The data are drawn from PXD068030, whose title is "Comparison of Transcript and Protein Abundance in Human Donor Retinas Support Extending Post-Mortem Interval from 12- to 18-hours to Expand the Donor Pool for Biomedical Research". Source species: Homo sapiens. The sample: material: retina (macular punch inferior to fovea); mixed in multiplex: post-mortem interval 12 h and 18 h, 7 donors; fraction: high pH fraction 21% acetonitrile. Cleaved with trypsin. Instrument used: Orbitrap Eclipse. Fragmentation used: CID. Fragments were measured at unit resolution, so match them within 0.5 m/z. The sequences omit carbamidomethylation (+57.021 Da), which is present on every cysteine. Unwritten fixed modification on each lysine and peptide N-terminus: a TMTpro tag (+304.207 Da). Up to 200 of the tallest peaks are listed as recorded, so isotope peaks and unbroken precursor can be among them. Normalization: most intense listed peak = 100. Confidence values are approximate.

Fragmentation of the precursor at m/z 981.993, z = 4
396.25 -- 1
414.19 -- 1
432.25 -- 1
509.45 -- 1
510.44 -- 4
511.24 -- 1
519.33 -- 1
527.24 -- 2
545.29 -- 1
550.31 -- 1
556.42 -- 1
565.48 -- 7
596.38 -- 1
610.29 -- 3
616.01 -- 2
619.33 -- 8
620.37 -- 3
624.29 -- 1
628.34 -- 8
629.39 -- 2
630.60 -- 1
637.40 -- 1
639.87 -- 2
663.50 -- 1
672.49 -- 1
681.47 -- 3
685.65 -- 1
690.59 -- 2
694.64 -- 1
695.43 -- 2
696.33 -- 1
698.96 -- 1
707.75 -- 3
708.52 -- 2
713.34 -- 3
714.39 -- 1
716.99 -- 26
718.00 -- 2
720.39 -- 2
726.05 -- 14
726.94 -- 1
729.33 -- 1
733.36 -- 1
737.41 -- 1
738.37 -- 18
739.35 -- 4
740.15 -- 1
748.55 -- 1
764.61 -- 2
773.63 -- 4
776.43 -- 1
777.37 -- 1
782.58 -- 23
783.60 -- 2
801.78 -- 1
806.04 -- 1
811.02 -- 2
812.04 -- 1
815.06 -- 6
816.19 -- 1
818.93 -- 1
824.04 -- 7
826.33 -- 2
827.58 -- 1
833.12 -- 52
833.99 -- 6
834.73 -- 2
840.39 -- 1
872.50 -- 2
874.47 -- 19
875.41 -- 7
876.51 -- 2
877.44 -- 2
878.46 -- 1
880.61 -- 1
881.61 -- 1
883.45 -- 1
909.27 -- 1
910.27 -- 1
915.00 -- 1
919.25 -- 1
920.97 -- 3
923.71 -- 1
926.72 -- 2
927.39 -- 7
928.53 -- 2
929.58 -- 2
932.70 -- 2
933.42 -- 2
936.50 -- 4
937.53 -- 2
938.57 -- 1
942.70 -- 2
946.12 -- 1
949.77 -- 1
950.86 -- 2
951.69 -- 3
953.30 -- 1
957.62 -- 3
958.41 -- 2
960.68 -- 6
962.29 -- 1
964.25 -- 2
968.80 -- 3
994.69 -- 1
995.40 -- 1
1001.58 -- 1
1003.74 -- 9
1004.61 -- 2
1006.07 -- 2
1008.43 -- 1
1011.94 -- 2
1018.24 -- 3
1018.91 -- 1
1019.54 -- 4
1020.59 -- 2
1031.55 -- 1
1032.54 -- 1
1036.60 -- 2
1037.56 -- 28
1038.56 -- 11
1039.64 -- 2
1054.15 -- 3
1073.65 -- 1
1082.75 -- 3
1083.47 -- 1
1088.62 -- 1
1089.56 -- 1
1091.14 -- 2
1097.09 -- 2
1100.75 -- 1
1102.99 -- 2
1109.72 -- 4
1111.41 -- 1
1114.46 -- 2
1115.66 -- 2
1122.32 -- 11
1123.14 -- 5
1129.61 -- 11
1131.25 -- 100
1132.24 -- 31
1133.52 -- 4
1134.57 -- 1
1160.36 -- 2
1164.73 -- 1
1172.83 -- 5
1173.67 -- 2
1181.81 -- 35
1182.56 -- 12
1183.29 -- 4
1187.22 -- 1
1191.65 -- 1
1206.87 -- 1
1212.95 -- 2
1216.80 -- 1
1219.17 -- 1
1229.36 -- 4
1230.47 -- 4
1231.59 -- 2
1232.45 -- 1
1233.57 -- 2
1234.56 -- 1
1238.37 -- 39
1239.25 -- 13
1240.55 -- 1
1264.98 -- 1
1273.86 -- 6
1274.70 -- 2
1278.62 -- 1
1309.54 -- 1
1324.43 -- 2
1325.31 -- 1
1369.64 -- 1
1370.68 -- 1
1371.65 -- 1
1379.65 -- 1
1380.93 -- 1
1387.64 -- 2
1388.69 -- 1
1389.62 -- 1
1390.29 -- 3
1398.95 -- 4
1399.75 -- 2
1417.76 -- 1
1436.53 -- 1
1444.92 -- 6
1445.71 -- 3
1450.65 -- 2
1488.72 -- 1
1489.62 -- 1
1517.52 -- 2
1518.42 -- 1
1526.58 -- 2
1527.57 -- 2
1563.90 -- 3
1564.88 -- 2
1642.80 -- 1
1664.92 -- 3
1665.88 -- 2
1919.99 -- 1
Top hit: SGTSTPTTPGSTAITPGTPPSYSSR(cit)TPGTPGTPSYPR 35%
Measured neutral mass: 3923.943 Da
Assignments: 619.33 y5, 874.47 y8, 1129.61 y11, 565.48 y11²⁺, 616.01 y12²⁺, 1003.74 y19²⁺, 1054.15 y20²⁺, 1082.75 y21²⁺, 1131.25 y22²⁺, 1181.81 y23²⁺, 1238.37 y24²⁺, 1273.86 y25²⁺, 1444.92 y29²⁺, 738.37 b5, 936.50 b7, 1037.56 b8, 726.05 b13²⁺, 1563.90 b14, 1664.92 b15, 833.12 b15²⁺, 960.68 b18²⁺, 1182.56 b22²⁺, 1398.95 b26²⁺, 1122.32 y22-H2O²⁺, 1019.54 b8-H2O, 782.58 b14²⁺ or y23-NH3³⁺, 620.37 y5 iso1, 739.35 b5 iso1, 875.41 y8 iso1, 937.53 b7 iso1, 1020.59 b8-H2O iso1, 1038.56 b8 iso1, 1564.88 b14 iso1, 1665.88 b15 iso1